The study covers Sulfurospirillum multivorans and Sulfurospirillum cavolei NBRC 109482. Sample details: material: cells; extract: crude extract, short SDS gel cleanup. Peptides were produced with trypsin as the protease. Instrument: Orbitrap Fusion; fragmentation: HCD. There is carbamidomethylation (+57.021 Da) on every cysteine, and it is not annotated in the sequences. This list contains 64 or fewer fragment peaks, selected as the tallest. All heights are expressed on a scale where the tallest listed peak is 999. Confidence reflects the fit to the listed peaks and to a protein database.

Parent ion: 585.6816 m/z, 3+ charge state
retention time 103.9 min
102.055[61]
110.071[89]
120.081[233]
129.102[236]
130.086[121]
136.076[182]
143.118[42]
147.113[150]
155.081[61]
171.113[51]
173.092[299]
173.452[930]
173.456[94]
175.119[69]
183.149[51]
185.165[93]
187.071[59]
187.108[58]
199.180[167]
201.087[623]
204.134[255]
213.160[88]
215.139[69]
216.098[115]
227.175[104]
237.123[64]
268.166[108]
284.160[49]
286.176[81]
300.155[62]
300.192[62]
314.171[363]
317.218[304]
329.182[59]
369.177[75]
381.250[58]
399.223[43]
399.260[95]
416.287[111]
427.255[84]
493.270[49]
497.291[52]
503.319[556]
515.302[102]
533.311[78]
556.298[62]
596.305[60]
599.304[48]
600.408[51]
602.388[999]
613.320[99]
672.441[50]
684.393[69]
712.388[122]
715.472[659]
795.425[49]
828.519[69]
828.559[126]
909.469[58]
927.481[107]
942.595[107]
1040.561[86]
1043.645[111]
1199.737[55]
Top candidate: AELIEGVTNLLVSVLGK
Match confidence: firm, 99%
PTMs: none
Precursor mass error: +2.3 ppm
Matched intensity: 72%
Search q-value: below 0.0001
Taxon: Sulfurospirillum multivorans
Measured neutral mass: 1754.023 Da
Order not shown by the fragments: A1-E2
Annotation:
602.388 y6+
715.472 y7+
201.087 b2+
503.319 y5+
314.171 b3+
317.218 y3+
173.092 a2+
204.134 y2+
129.102 y1-H2O+
199.180 int LI-CO
147.113 y1+
828.559 y8+
712.388 b7+
130.086 y1-NH3+
216.098 int TN
1043.645 y10+
416.287 y4+
927.481 b9+
942.595 y9+
227.175 int LI
613.320 b6+
399.260 y4-NH3+
185.165 int LV-CO
213.160 int LV
1040.561 b10+
427.255 b4+
286.176 a3+
684.393 a7+
556.298 b5+
300.192 y3-NH3+
300.155 int IEG
102.055 immonium E
329.182 int TNL
187.071 int EG
187.108 y2-NH3+
909.469 b9-H2O+
1199.737 y12+
171.113 int LG
795.425 b8-H2O+
399.223 int IEGV
143.118 int LG-CO